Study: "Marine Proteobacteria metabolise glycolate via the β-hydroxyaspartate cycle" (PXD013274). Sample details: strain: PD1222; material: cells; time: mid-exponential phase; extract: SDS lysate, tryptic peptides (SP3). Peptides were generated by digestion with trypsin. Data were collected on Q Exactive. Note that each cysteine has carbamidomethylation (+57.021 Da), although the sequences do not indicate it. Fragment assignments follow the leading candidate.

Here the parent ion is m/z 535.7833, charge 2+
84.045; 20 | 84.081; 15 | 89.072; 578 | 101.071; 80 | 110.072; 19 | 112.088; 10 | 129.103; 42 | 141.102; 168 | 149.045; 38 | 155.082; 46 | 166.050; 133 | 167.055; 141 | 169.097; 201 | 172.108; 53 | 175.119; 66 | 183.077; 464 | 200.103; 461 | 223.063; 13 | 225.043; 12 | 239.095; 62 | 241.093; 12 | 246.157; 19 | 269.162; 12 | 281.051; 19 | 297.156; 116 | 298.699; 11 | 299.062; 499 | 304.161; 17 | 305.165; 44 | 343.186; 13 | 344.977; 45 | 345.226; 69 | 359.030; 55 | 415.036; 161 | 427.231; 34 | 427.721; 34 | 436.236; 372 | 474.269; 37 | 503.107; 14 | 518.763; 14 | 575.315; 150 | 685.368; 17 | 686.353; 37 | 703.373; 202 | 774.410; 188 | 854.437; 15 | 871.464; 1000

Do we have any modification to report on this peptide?
Negative.

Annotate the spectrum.
175.119 = y1, 246.157 = y2, 345.226 = y3, 474.269 = y4, 575.315 = y5, 703.373 = y6, 774.410 = y7, 871.464 = y8, 436.236 = y8(2+), 200.103 = b2, 297.156 = b3, 685.368 = y6-18, 686.353 = y6-17, 343.186 = y6-18(2+), 854.437 = y8-17, 427.231 = y8-18(2+), 427.721 = y8-17(2+), 183.077 = b2-17, 172.108 = a2, 269.162 = a3, 141.102 = int. PA-28, 169.097 = int. PA, 84.045 = immonium E-18, 101.071 = immonium Q, 112.088 = immonium R-17

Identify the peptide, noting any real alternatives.
AQPAQTEVAR (firm)

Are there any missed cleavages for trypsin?
Zero missed sites.

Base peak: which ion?
Ion: y8. m/z: 871.464. Corresponds to the last 8 residues (PAQTEVAR), charge 1+.